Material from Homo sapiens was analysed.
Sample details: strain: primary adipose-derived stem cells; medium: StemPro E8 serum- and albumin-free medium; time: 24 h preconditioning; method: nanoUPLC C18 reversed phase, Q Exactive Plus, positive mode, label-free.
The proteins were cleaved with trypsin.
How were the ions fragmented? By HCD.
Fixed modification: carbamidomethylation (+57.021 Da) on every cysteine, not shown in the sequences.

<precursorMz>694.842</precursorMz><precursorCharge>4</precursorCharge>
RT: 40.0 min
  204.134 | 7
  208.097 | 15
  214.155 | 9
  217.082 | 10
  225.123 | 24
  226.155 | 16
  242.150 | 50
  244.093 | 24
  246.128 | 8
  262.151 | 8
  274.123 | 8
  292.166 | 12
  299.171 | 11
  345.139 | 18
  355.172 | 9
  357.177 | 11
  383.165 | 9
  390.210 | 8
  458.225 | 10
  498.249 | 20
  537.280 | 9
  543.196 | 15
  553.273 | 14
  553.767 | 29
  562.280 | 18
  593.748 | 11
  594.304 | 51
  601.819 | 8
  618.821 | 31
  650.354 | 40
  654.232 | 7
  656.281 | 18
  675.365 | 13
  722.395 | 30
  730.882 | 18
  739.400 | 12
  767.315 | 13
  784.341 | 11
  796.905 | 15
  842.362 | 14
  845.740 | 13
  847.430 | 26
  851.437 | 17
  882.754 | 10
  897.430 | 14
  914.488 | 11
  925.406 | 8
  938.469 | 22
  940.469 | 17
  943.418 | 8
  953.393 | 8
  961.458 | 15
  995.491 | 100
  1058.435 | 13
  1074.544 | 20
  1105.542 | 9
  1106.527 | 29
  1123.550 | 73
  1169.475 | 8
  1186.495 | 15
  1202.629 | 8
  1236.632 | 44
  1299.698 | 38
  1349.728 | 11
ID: LQSGTHCLWTDQLLQGSEKGFQSR [99%]
Modified residues: only the fixed ones
Formula: C119H186N36O39S
Monoisotopic mass: 2775.3399 Da
Source protein: Metalloproteinase inhibitor 1 (TIMP1, P01033)
Observed mass: 2775.339 Da
Stretches of unproven order: L1-Q2, S3-C7, D11-Q12, S23-R24
Peak identities:
- a2, 214.16
- int. TD, 217.08
- b2-NH3, 225.12
- b2, 242.15
- int. DQ, 244.09
- int. CL-CO, 246.13
- y2, 262.15
- int. CL, 274.12
- int. LQG, 299.17
- int. TDQ, 345.14
- int. DQL, 357.18
- int. SGTH, 383.17
- y3, 390.21
- int. TDQL, 458.23
- y9(2+), 498.25
- y4, 537.28
- y10-H2O(2+), 553.27
- y10-NH3(2+), 553.77
- y10(2+), 562.28
- y5, 594.30
- y11(2+), 618.82
- y12(2+), 675.37
- y6, 722.40
- y13-NH3(2+), 730.88
- b7-NH3, 767.32
- b7, 784.34
- y14(2+), 796.91
- y22(3+), 845.74
- y15(2+), 847.43
- y7, 851.44
- b8, 897.43
- y8, 938.47
- y16(2+), 940.47
- y9, 995.49
- y10-H2O, 1105.54
- y10-NH3, 1106.53
- y10, 1123.55
- y11, 1236.63
- y12, 1349.73